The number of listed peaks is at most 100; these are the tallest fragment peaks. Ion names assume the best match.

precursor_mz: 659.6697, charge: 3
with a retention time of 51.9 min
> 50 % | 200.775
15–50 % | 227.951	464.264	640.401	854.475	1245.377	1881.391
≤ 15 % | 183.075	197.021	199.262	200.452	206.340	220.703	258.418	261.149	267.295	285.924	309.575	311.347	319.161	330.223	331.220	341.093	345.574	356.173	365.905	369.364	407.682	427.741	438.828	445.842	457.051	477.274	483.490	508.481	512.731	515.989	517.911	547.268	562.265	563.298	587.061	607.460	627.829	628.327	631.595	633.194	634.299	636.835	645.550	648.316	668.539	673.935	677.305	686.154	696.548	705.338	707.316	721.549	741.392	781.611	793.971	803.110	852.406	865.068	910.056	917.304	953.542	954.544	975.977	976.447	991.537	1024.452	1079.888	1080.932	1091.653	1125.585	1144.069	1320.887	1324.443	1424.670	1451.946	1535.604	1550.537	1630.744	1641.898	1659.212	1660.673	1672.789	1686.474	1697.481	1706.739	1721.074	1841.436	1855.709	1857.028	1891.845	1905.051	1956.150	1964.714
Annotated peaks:
319.16  y3
547.27  y5
634.30  y6
705.34  y7
852.41  y8
1024.45  y10
512.73  y10^2+
562.27  y11^2+
741.39  b6
854.48  b7
427.74  b7^2+
953.54  b8
477.27  b8^2+
1125.59  b10
563.30  b10^2+
636.84  b11^2+
627.83  b11-H2O^2+
628.33  b11-H2O^2+ iso1
954.54  b8 iso1
Putative peptide: IHLETFIVN[Deamidated]GFASDIN[Deamidated]GK [85%]
Modifications: deamidation on N9 and deamidation on N16
Elemental formula: C90H137N21O29
Calculated monoisotopic mass: 1975.9891 Da
Precursor error: -0.9 ppm
Intensity explained: 15%
Backbone bonds with an ion: 8 of 17
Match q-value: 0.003
Protein match: Ommochrome-binding protein-like (A0A8R2QZG2)
Protein's organism: Bombyx mori
Observed mass: 1975.987 Da
Residues whose order the peaks leave open: I1-F6, N9-G10, D14-I15, N16-K18

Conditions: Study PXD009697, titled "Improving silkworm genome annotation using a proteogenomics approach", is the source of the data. Organism(s): Bombyx mori. The protein sample was treated with trypsin for digestion. Spectra were acquired on LTQ Orbitrap.